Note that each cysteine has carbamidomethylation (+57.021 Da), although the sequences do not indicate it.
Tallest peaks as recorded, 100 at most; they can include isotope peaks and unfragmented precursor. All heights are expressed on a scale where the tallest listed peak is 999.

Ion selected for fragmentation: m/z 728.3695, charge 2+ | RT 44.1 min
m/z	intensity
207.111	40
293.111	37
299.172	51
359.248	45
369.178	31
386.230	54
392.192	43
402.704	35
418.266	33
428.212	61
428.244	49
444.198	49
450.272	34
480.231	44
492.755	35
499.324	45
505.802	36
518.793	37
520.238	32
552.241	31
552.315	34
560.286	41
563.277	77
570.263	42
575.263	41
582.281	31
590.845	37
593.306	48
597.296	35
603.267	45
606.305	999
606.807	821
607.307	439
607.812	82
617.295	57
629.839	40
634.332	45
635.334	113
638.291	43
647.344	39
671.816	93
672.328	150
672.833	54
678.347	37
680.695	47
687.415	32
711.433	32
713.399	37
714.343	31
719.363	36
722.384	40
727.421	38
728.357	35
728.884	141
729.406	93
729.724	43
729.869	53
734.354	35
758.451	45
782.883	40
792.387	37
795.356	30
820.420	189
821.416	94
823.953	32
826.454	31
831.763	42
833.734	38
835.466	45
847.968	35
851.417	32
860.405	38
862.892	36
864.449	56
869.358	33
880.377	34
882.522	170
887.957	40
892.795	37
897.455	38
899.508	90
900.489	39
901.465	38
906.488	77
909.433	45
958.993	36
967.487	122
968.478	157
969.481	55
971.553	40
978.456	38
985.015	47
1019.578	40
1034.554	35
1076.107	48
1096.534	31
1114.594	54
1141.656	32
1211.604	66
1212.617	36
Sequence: IMPFFWSEIASK [good] or LMPFFWSEIASK [speculative]
Precursor error: -1.6 ppm
Share of listed intensity explained: 44%
Backbone bonds with an ion: 7 of 11
Observed mass: 1454.724 Da
Fragment ions for the leading candidate:
m/z 392.192: int(PFF)
m/z 418.266: y4
m/z 597.296: y10-H2O²⁺
m/z 606.305: y10²⁺
m/z 606.807: y10²⁺ M+1
m/z 607.307: y10²⁺ M+2
m/z 607.812: y10²⁺ M+3
m/z 634.332: y6
m/z 671.816: y11²⁺
m/z 719.363: prec-H2O²⁺
m/z 820.420: y7
m/z 821.416: y7 M+1
m/z 909.433: b7
m/z 967.487: y8
m/z 1096.534: y9-H2O
m/z 1211.604: y10
m/z 1212.617: y10 M+1

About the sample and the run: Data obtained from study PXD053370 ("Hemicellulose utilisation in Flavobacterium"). The sample was taken from Flavobacterium sp. F52. Whole-cell proteomics of Flavobacterium strains grown on xyloglucan versus glucose as sole carbon source to identify the machinery for xyloglucan utilisation. Triplicate cultures were compared by label-free quantification, revealing an induced polysaccharide utilisation locus (XyGUL). Conditions of this sample: strain: DSM2064 (UW101); material: whole cells; medium: minimal A medium with glucose. Protease used: trypsin. Instrument of acquisition: Orbitrap Fusion.